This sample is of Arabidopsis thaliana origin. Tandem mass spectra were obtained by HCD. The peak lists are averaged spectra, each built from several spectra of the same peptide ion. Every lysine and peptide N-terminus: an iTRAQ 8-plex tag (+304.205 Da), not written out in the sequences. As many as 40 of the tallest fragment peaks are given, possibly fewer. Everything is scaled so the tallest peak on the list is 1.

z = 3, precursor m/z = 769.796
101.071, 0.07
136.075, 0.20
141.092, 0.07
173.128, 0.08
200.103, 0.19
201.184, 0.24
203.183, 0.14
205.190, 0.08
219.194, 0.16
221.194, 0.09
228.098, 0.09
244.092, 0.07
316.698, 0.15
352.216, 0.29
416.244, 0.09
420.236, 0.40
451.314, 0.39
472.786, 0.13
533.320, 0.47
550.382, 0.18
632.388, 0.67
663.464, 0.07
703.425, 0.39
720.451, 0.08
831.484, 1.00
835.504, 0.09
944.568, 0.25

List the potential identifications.
DIVAQIVSASIAGDIVK
Certainty: 0.99

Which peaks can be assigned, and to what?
[(101.07, "imm Q"), (200.10, "internal-AQ"), (244.09, "internal-AGD"), (420.24, "b1"), (451.31, "y1"), (533.32, "b2"), (550.38, "y2"), (632.39, "b3"), (663.46, "y3"), (703.43, "b4"), (831.48, "b5"), (835.50, "y5"), (944.57, "b6")]

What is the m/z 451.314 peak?
The peak at m/z 451.314 comes from y1, that is, the last residue (K), charge 1+.

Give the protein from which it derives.
Large ribosomal subunit protein uL18z (RPL5A, Q8LBI1), residues 59 to 75 (not unique: other genes encoding it, 1).